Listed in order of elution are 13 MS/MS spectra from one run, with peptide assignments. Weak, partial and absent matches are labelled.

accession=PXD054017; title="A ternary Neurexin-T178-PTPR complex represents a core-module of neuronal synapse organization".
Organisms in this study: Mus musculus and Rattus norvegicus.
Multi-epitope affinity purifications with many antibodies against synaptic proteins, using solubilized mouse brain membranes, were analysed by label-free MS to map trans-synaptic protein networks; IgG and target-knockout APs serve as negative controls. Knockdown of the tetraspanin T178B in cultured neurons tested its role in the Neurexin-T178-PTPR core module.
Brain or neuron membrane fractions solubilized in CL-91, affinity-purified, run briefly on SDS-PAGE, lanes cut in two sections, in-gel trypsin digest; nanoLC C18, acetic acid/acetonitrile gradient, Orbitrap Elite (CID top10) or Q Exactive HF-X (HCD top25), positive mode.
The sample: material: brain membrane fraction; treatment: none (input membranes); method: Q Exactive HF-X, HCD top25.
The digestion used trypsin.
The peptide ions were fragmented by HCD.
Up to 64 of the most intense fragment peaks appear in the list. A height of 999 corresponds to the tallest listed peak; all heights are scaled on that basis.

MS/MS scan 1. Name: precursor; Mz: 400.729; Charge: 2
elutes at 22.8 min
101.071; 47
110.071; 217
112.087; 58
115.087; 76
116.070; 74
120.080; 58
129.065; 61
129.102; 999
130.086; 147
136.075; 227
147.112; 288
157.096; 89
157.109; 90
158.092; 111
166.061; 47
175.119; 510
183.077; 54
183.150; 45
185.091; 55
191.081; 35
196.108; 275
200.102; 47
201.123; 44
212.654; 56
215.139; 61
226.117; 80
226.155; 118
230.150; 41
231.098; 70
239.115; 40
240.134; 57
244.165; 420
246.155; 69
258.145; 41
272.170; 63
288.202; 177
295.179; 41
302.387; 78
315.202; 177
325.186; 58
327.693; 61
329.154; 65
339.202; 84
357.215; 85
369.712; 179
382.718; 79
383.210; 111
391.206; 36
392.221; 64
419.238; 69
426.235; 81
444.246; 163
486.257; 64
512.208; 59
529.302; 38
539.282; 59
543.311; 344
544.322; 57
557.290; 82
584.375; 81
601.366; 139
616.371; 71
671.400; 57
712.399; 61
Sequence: (+27.99)-TKVEAPK (80%); or T(+27.99)KVEAPK (5%)
Assignments, taking the likeliest candidate:
* 129.102 = y1-H2O
* 130.086 = y1-NH3
* 147.112 = y1
* 226.155 = y2-H2O
* 230.150 = a2
* 240.134 = b2-H2O
* 244.165 = y2
* 258.145 = b2
* 315.202 = y3
* 327.693 = y6-NH3++
* 339.202 = b3-H2O
* 357.215 = b3
* 392.221 = precursor-NH3++
* 426.235 = y4-H2O
* 444.246 = y4
* 486.257 = b4
* 529.302 = a5
* 539.282 = b5-H2O
* 543.311 = y5
* 544.322 = y5 isotope
* 557.290 = b5
* 671.400 = y6

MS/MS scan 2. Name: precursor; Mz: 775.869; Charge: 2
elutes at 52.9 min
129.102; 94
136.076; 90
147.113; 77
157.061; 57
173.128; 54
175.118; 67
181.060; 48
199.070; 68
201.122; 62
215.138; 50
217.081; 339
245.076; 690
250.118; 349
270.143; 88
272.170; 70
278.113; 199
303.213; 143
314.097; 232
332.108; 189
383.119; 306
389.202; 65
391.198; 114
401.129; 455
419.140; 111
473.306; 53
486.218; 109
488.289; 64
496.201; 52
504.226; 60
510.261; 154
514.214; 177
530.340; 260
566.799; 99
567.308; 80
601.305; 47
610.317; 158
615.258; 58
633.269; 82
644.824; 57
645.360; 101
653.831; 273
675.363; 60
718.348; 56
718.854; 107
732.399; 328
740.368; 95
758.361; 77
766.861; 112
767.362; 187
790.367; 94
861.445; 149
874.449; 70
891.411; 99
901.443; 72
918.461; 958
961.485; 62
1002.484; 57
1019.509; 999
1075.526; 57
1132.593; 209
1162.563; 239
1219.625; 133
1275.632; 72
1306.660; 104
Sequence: DESSLTGESDQVRK (99%)
Assignments:
* 129.102 = y1-H2O
* 147.113 = y1
* 173.128 = internal-SL-CO
* 201.122 = internal-SL
* 215.138 = internal-LT
* 217.081 = a2
* 245.076 = b2
* 303.213 = y2
* 314.097 = b3-H2O
* 332.108 = b3
* 389.202 = internal-SSLT
* 401.129 = b4-H2O
* 419.140 = b4
* 510.261 = y9++
* 514.214 = b5-H2O
* 530.340 = y4
* 566.799 = y10++
* 567.308 = y10++ isotope
* 601.305 = y11-H2O++
* 610.317 = y11++
* 615.258 = b6-H2O
* 633.269 = b6
* 644.824 = y12-H2O++
* 645.360 = y5
* 653.831 = y12++
* 718.348 = y13++
* 732.399 = y6
* 766.861 = precursor-H2O++
* 767.362 = precursor-H2O++ isotope
* 861.445 = y7
* 901.443 = y8-NH3
* 918.461 = y8
* 1002.484 = y9-NH3
* 1019.509 = y9
* 1132.593 = y10
* 1219.625 = y11
* 1306.660 = y12

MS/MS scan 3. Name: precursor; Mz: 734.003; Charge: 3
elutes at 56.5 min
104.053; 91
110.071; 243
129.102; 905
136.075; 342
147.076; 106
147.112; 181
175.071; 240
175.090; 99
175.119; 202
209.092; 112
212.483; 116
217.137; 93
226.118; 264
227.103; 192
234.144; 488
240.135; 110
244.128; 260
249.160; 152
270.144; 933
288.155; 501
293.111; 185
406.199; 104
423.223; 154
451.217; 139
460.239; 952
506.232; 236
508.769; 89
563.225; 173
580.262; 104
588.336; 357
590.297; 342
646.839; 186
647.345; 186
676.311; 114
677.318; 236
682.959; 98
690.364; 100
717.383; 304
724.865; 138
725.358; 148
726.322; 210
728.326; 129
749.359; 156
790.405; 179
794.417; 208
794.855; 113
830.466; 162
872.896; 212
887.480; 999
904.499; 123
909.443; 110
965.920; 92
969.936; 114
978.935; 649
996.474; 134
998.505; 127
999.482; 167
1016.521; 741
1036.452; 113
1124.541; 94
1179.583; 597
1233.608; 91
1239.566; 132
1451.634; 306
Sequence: KDPN(+0.98)GVHPDDQSDSNASFLR (95%)
Assignments:
* 110.071 = immonium H
* 175.119 = y1
* 226.118 = b2-H2O
* 227.103 = b2-NH3
* 244.128 = b2
* 506.232 = internal-PN(+0.98)GVH
* 690.364 = y6-NH3
* 726.322 = y13++
* 728.326 = precursor-NH3+++
* 749.359 = b7
* 794.417 = y7
* 794.855 = y14++
* 872.896 = y16++
* 909.443 = y8
* 969.936 = y18-H2O++
* 978.935 = y18++
* 996.474 = y9
* 1036.452 = y19++
* 1124.541 = y10
* 1239.566 = y11
* 1451.634 = y13

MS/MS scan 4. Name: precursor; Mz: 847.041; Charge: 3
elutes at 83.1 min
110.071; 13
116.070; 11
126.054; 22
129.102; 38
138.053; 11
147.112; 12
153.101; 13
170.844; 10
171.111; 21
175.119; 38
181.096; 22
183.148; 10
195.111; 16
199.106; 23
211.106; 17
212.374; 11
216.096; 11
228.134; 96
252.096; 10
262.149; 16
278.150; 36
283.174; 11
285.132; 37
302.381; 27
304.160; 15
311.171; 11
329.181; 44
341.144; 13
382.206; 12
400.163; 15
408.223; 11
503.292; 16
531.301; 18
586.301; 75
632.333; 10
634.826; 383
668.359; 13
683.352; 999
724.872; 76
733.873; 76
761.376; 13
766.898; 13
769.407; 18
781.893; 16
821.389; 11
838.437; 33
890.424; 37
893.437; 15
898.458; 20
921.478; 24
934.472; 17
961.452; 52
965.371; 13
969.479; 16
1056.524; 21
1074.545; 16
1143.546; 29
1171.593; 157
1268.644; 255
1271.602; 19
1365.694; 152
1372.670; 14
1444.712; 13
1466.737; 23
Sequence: FHDTSS(+79.97)PLMATQSSAETHWAVR (55%); or FHDTS(+79.97)SPLMATQSSAETHWAVR (25%); or FHDT(+79.97)SSPLMATQSSAETHWAVR (10%)
Assignments, taking the likeliest candidate:
* 110.071 = immonium H
* 175.119 = y1
* 285.132 = b2
* 400.163 = b3
* 531.301 = y4
* 668.359 = y5
* 769.407 = y6
* 898.458 = y7
* 965.371 = b8
* 969.479 = y8
* 1056.524 = y9
* 1143.546 = y10
* 1271.602 = y11
* 1372.670 = y12

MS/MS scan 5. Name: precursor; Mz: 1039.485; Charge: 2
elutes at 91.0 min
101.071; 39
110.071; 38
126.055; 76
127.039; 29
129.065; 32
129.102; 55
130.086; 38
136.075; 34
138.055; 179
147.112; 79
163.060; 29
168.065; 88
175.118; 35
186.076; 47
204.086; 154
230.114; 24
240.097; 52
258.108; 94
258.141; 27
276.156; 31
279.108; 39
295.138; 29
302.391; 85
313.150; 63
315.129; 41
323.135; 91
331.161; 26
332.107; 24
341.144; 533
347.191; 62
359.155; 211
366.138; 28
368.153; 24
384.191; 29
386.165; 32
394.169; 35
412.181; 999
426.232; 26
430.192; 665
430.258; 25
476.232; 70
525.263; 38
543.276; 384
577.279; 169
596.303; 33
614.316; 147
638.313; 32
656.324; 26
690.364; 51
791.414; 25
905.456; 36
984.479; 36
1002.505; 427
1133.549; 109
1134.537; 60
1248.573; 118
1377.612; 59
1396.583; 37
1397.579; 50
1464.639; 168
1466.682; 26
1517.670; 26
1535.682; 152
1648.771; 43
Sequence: (+27.99)-TQTAIASEDMPNTLTEAEK (90%)
Assignments:
* 101.071 = immonium Q
* 129.102 = y1-H2O
* 130.086 = y1-NH3
* 147.112 = y1
* 230.114 = a2
* 240.097 = b2-H2O
* 258.108 = b2
* 258.141 = y2-H2O
* 276.156 = y2
* 295.138 = internal-PNT-H2O
* 313.150 = internal-PNT
* 331.161 = a3
* 332.107 = internal-SED
* 341.144 = b3-H2O
* 347.191 = y3
* 359.155 = b3
* 412.181 = b4-H2O
* 426.232 = internal-PNTL
* 430.192 = b4
* 476.232 = y4
* 525.263 = b5-H2O
* 543.276 = b5
* 577.279 = y5
* 596.303 = b6-H2O
* 614.316 = b6
* 656.324 = internal-PNTLTE
* 690.364 = y6
* 791.414 = y7
* 905.456 = y8
* 1002.505 = y9
* 1133.549 = y10
* 1134.537 = y10 isotope
* 1248.573 = y11
* 1377.612 = y12
* 1464.639 = y13
* 1517.670 = y14-H2O
* 1535.682 = y14
* 1648.771 = y15

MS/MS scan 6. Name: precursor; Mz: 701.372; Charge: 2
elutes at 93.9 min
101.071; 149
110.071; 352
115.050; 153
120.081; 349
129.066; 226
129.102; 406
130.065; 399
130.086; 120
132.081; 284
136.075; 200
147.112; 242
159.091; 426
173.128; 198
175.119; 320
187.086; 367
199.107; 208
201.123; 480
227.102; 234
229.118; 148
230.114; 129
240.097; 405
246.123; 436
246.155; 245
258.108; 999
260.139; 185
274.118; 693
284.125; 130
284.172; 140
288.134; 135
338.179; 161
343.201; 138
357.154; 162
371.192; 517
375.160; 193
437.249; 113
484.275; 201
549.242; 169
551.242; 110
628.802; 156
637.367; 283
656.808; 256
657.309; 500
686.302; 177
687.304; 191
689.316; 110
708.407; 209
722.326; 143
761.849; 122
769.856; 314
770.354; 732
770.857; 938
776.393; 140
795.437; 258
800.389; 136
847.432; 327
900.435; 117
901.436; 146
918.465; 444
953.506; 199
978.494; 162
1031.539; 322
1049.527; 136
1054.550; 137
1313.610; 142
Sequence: (+27.99)-TQILAASYELHK (85%); or another sequence or form (15%)
Assignments:
* 101.071 = immonium Q
* 110.071 = immonium H
* 129.102 = y1-H2O
* 130.086 = y1-NH3
* 136.075 = immonium Y
* 147.112 = y1
* 230.114 = a2
* 240.097 = b2-H2O
* 258.108 = b2
* 284.172 = y2
* 343.201 = a3
* 371.192 = b3
* 484.275 = b4
* 776.393 = y6
* 847.432 = y7
* 901.436 = y8-NH3
* 918.465 = y8

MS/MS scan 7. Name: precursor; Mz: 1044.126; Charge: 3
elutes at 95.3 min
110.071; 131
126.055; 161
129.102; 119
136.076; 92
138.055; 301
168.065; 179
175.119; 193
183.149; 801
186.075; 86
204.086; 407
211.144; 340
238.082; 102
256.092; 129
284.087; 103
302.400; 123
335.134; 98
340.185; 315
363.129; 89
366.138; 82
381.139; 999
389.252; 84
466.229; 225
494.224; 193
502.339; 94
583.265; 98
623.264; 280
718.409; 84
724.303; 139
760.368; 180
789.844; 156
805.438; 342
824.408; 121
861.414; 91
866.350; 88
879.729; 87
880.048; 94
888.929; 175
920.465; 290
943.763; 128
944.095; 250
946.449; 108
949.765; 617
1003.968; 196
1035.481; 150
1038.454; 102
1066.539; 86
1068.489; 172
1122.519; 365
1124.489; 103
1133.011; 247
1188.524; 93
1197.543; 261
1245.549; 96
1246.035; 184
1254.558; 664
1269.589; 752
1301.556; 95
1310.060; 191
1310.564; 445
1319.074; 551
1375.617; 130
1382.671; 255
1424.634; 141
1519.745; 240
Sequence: D(-18.01)GEPIENEEEDDEKHIFSDDSSELTIR (50%); or DGE(-18.01)PIENEEEDDEKHIFSDDSSELTIR (35%)
Assignments, taking the likeliest candidate:
* 110.071 = immonium H
* 175.119 = y1
* 183.149 = internal-PI-CO
* 211.144 = internal-PI
* 256.092 = a3
* 284.087 = b3
* 340.185 = internal-EPI
* 363.129 = b4-H2O
* 381.139 = b4
* 389.252 = y3
* 466.229 = a5
* 494.224 = b5
* 502.339 = y4
* 583.265 = internal-PIENE
* 623.264 = b6
* 718.409 = y6
* 760.368 = y13++
* 805.438 = y7
* 824.408 = y14++
* 866.350 = b8
* 888.929 = y15++
* 920.465 = y8
* 946.449 = y16++
* 949.765 = y24+++
* 1003.968 = y17++
* 1035.481 = y9
* 1038.454 = precursor-NH3+++
* 1068.489 = y18++
* 1122.519 = y10
* 1124.489 = y19-NH3++
* 1133.011 = y19++
* 1188.524 = y20-H2O++
* 1197.543 = y20++
* 1245.549 = y21-H2O++
* 1246.035 = y21-NH3++
* 1254.558 = y21++
* 1269.589 = y11
* 1310.060 = y22-H2O++
* 1310.564 = y22-NH3++
* 1319.074 = y22++
* 1375.617 = y23++
* 1382.671 = y12
* 1519.745 = y13

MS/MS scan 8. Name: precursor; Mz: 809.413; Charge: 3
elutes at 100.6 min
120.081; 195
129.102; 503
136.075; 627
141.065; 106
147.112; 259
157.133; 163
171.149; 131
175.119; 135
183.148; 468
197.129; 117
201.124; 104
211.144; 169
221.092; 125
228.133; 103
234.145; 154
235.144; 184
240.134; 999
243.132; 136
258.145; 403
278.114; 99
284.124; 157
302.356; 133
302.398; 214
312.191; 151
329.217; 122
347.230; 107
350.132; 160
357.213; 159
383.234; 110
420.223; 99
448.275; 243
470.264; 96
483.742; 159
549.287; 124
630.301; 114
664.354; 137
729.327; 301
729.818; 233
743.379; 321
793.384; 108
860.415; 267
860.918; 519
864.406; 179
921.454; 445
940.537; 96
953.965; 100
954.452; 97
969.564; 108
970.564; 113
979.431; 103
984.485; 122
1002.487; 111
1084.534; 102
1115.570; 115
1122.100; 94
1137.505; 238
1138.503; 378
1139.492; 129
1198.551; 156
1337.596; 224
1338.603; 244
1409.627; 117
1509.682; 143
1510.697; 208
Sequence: KNQMQIASTLLNYGAETN(+0.98)TVTK (98%)
Assignments:
* 129.102 = y1-H2O
* 136.075 = immonium Y
* 147.112 = y1
* 329.217 = y3-H2O
* 347.230 = y3
* 448.275 = y4
* 549.287 = b10-H2O++
* 630.301 = b5
* 664.354 = y6
* 743.379 = b6
* 793.384 = y7
* 864.406 = y8
* 921.454 = y9
* 953.965 = y18-H2O++
* 954.452 = y18-NH3++
* 984.485 = b9-H2O
* 1002.487 = b9
* 1084.534 = y10
* 1115.570 = b10
* 1198.551 = y11

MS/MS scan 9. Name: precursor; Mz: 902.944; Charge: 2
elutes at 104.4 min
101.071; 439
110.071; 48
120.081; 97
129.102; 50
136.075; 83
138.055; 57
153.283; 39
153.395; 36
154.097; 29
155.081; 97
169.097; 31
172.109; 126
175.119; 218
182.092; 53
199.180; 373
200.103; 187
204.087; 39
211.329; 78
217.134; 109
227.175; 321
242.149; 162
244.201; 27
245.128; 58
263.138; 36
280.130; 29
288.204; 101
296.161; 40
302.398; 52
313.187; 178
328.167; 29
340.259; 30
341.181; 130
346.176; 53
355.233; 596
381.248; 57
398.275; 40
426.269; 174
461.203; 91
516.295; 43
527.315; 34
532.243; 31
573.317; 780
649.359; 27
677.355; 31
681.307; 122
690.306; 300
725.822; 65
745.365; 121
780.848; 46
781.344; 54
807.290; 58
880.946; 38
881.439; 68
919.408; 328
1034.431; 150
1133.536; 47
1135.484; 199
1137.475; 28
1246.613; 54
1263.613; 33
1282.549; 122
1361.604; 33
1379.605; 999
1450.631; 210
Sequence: LLQAPFTDC(+71.04)GDGPMLR (90%)
Assignments:
* 101.071 = immonium Q
* 120.081 = immonium F
* 155.081 = internal-GP
* 169.097 = internal-AP
* 172.109 = internal-QA-CO
* 175.119 = y1
* 199.180 = a2
* 200.103 = internal-QA
* 217.134 = internal-PF-CO
* 227.175 = b2
* 242.149 = internal-LQ
* 245.128 = internal-PF
* 288.204 = y2
* 313.187 = internal-LQA
* 328.167 = internal-PFT-H2O
* 346.176 = internal-PFT
* 355.233 = b3
* 398.275 = a4
* 426.269 = b4
* 461.203 = internal-PFTD
* 516.295 = y4
* 573.317 = y5
* 681.307 = y12-H2O++
* 690.306 = y12++
* 725.822 = y13++
* 745.365 = y7
* 780.848 = y14-H2O++
* 781.344 = y14-NH3++
* 919.408 = y8
* 1034.431 = y9
* 1135.484 = y10
* 1282.549 = y11
* 1361.604 = y12-H2O
* 1379.605 = y12
* 1450.631 = y13

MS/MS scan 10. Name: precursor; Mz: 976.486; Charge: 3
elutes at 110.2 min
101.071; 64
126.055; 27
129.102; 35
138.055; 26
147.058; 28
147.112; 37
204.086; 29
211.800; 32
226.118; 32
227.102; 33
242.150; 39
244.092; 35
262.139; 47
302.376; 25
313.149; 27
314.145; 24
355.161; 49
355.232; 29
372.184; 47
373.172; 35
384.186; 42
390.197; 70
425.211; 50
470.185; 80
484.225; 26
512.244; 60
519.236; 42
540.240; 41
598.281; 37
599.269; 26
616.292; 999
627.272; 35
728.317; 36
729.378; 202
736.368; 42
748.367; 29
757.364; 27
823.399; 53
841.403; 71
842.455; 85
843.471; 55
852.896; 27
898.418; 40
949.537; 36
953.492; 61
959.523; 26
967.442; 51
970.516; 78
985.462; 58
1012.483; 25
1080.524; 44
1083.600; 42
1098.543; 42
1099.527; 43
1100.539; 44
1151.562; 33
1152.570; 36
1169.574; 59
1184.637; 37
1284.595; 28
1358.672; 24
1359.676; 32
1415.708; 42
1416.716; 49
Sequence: SPQAQDTLGSLAGGQTGC(+71.04)TIQLLPEQDK (90%)
Assignments:
* 101.071 = immonium Q
* 129.102 = y1-H2O
* 147.112 = y1
* 226.118 = internal-PQ
* 227.102 = internal-PE
* 242.150 = internal-IQ
* 244.092 = internal-QD
* 262.139 = y2
* 313.149 = b3
* 314.145 = internal-AGGQ
* 355.161 = internal-PEQ
* 355.232 = internal-IQL
* 372.184 = y3-H2O
* 373.172 = y3-NH3
* 384.186 = b4
* 390.197 = y3
* 425.211 = internal-PQAQ
* 470.185 = internal-PEQD
* 512.244 = b5
* 519.236 = y4
* 540.240 = internal-PQAQD
* 598.281 = y5-H2O
* 599.269 = y5-NH3
* 616.292 = y5
* 627.272 = b6
* 728.317 = b7
* 729.378 = y6
* 823.399 = b8-H2O
* 841.403 = b8
* 842.455 = y7
* 843.471 = y7 isotope
* 898.418 = b9
* 953.492 = y8-NH3
* 967.442 = b10-H2O
* 970.516 = y8
* 985.462 = b10
* 1080.524 = b11-H2O
* 1083.600 = y9
* 1098.543 = b11
* 1151.562 = b12-H2O
* 1152.570 = b12-H2O isotope
* 1169.574 = b12
* 1184.637 = y10
* 1358.672 = y11
* 1359.676 = y11 isotope
* 1415.708 = y12
* 1416.716 = y12 isotope

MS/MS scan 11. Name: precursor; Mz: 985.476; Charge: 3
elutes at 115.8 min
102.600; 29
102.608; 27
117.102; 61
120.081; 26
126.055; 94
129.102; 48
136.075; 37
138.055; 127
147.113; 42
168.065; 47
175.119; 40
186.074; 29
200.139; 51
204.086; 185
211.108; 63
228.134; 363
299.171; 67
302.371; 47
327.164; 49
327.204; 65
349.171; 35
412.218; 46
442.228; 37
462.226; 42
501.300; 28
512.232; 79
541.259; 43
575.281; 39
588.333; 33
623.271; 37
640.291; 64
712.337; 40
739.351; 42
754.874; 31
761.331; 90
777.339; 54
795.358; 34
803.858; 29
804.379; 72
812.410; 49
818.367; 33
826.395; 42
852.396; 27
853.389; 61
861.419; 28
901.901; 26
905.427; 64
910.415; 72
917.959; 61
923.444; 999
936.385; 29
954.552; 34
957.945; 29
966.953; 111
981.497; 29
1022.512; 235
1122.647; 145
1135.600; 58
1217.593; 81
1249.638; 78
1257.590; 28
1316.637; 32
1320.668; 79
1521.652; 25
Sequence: VQVDGSIGRS(+79.97)PTDEIANLVPSVQYSDK (65%); or VQVDGS(+79.97)IGRSPTDEIANLVPSVQYSDK (25%); or VQVDGSIGRSPT(+79.97)DEIANLVPSVQYSDK (5%)
Assignments, taking the likeliest candidate:
* 129.102 = y1-H2O
* 136.075 = immonium Y
* 147.113 = y1
* 200.139 = a2
* 211.108 = b2-NH3
* 228.134 = b2
* 299.171 = internal-IAN
* 327.204 = b3
* 349.171 = y3
* 412.218 = internal-PSVQ
* 442.228 = b4
* 462.226 = y8++
* 512.232 = y4
* 575.281 = internal-PSVQY
* 623.271 = y5-NH3
* 640.291 = y5
* 712.337 = b14-H3PO4++
* 761.331 = b14++
* 826.395 = y7
* 853.389 = b16++
* 861.419 = b17-H3PO4++
* 901.901 = b17-NH3++
* 905.427 = y8-H2O
* 910.415 = b17++
* 917.959 = b18-H3PO4++
* 923.444 = y8
* 957.945 = b18-H2O++
* 966.953 = b18++
* 1022.512 = y9
* 1135.600 = y10
* 1249.638 = y11
* 1320.668 = y12
* 1521.652 = b14

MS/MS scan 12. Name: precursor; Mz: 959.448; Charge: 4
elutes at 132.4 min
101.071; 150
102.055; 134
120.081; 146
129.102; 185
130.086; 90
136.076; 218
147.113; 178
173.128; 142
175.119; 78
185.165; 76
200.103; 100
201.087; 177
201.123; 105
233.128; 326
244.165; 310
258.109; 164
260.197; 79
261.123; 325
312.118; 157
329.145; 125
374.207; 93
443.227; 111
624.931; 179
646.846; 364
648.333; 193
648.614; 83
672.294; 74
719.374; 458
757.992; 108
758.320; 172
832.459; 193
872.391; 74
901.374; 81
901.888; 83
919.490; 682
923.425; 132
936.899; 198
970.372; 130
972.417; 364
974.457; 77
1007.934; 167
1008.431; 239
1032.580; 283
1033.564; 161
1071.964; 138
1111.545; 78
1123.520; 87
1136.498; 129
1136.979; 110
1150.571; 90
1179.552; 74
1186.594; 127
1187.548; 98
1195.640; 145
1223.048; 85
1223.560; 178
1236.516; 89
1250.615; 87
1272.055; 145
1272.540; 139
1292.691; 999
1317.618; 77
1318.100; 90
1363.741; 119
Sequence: TSDS(+79.97)KEEIKEPESFNAAAQEAEAPYISIAC(+57.02)DLIK (45%); or TS(+79.97)DSKEEIKEPESFNAAAQEAEAPYISIAC(+57.02)DLIK (45%)
Assignments, taking the likeliest candidate:
* 101.071 = immonium Q
* 102.055 = immonium E
* 120.081 = immonium F
* 129.102 = y1-H2O
* 130.086 = y1-NH3
* 136.076 = immonium Y
* 147.113 = y1
* 173.128 = internal-IS-CO
* 200.103 = internal-AQ
* 201.087 = internal-EA
* 201.123 = internal-IS
* 233.128 = internal-PY-CO
* 258.109 = internal-QE
* 260.197 = y2
* 261.123 = internal-PY
* 329.145 = internal-AQE
* 374.207 = internal-PYI
* 624.931 = b16+++
* 646.846 = y11++
* 648.333 = y5
* 648.614 = b17+++
* 672.294 = b18+++
* 719.374 = y6
* 757.992 = b20+++
* 758.320 = b20+++ isotope
* 832.459 = y7
* 872.391 = b8-H3PO4
* 901.374 = b15++
* 901.888 = b15++ isotope
* 919.490 = y8
* 923.425 = b17-H3PO4++
* 936.899 = b16++
* 970.372 = b8
* 972.417 = b17++
* 1007.934 = b18++
* 1008.431 = b18++ isotope
* 1032.580 = y9
* 1071.964 = b19++
* 1136.498 = b20++
* 1187.548 = b22-H3PO4++
* 1195.640 = y10
* 1223.048 = b23-H3PO4++
* 1223.560 = b23-H3PO4++ isotope
* 1236.516 = b22++
* 1272.055 = b23++
* 1272.540 = b23++ isotope
* 1292.691 = y11
* 1363.741 = y12

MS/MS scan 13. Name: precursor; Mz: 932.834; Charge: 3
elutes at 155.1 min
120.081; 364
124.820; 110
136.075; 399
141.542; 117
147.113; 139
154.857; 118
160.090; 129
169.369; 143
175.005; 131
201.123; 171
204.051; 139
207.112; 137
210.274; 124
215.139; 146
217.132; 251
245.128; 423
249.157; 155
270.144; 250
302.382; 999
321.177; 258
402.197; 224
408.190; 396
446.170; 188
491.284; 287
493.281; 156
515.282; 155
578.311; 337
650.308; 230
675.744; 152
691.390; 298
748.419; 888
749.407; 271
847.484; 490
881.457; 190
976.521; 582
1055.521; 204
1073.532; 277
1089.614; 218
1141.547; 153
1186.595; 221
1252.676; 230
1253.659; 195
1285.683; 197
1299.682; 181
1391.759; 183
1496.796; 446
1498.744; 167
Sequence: SSLNIIDC(+57.02)VAILPFYLEVGLSGLSSK with an M+1 precursor (99%)
Assignments:
* 120.081 = immonium F
* 136.075 = immonium Y
* 147.113 = y1
* 201.123 = internal-SL
* 217.132 = internal-PF-CO
* 245.128 = internal-PF
* 270.144 = b3-H2O
* 321.177 = y3
* 402.197 = b4
* 408.190 = internal-PFY
* 446.170 = internal-DC(+57.02)VA
* 491.284 = y5
* 515.282 = b5
* 578.311 = y6
* 650.308 = internal-PFYLE
* 691.390 = y7
* 748.419 = y8
* 847.484 = y9
* 976.521 = y10
* 1055.521 = b10-H2O
* 1073.532 = b10
* 1089.614 = y11
* 1186.595 = b11
* 1252.676 = y12
* 1253.659 = y12 isotope
* 1299.682 = b12
* 1496.796 = y14